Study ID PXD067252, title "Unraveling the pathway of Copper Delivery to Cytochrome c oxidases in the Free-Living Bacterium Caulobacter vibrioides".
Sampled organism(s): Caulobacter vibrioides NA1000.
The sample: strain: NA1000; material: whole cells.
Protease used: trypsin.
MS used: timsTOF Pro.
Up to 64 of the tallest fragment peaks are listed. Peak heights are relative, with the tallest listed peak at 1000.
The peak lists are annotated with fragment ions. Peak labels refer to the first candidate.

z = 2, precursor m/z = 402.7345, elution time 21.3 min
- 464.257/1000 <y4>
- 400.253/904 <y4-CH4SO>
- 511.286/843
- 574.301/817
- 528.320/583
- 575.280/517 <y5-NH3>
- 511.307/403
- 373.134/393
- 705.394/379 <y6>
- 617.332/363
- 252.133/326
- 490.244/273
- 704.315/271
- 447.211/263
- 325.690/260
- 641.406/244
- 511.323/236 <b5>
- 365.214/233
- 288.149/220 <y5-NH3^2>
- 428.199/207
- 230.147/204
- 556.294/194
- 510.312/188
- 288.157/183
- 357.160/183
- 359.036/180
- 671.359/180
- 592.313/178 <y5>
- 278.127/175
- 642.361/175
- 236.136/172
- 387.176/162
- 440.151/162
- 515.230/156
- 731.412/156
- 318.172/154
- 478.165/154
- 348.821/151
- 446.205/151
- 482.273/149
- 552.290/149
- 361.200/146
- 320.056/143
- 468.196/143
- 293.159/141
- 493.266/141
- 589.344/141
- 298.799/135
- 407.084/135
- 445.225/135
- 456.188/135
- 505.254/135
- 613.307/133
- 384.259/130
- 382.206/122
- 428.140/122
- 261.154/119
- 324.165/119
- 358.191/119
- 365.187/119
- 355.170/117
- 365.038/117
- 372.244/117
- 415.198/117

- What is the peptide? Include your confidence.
  VLQGLM[+15.9949]K
Reliability: 98%
Next best: none found